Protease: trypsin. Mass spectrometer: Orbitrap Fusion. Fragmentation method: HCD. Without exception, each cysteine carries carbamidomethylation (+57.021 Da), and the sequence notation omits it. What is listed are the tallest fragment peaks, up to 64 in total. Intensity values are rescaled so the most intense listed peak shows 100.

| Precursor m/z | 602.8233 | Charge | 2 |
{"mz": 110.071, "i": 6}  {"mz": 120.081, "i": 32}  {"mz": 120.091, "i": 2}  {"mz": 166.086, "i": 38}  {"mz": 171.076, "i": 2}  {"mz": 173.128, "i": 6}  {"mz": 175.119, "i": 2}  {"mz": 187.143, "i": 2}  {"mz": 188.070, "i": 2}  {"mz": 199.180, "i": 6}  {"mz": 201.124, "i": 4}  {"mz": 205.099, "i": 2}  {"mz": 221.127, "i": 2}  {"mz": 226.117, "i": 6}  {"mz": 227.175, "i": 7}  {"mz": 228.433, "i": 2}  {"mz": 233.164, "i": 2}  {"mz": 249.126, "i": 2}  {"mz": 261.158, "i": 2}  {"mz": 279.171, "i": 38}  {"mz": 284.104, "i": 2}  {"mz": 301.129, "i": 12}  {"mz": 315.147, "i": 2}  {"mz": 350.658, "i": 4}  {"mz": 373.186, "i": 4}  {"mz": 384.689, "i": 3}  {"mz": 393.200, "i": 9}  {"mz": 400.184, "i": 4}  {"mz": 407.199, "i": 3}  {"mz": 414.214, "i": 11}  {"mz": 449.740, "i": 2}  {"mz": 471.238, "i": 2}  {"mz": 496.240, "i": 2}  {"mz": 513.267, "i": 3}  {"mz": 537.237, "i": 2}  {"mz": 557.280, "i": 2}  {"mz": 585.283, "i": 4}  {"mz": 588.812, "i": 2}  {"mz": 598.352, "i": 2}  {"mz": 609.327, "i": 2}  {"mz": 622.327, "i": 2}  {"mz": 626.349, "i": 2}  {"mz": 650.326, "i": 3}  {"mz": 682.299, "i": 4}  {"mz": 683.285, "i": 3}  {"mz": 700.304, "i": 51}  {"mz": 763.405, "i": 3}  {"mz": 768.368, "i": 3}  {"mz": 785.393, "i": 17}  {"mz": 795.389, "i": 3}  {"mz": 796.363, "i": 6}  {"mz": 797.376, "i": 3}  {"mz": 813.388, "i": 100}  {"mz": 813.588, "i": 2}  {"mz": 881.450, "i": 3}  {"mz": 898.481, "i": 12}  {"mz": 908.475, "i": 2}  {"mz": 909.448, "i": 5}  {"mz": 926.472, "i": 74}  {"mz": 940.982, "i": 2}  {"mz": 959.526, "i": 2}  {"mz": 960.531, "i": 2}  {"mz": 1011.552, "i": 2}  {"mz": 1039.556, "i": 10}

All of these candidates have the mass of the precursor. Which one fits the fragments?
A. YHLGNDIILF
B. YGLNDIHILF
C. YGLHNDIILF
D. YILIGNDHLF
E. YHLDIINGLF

Answer: A

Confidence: almost certain
Matched peaks: 813.388 is b7, 926.472 is b8, 700.304 is b6, 166.086 is y1, 279.171 is y2, 120.081 is imm. F, 785.393 is a7, 898.481 is a8, 301.129 is b2, 414.214 is b3, 1039.556 is b9, 227.175 is internal II, 796.363 is b7-NH3, 110.071 is imm. H, 199.180 is internal II-CO, 909.448 is b8-NH3, 350.658 is b6^2, 400.184 is internal LGND, 585.283 is b5, 682.299 is b6-H2O, 407.199 is b7^2, 683.285 is b6-NH3, 261.158 is y2-H2O, 471.238 is b4, 557.280 is a5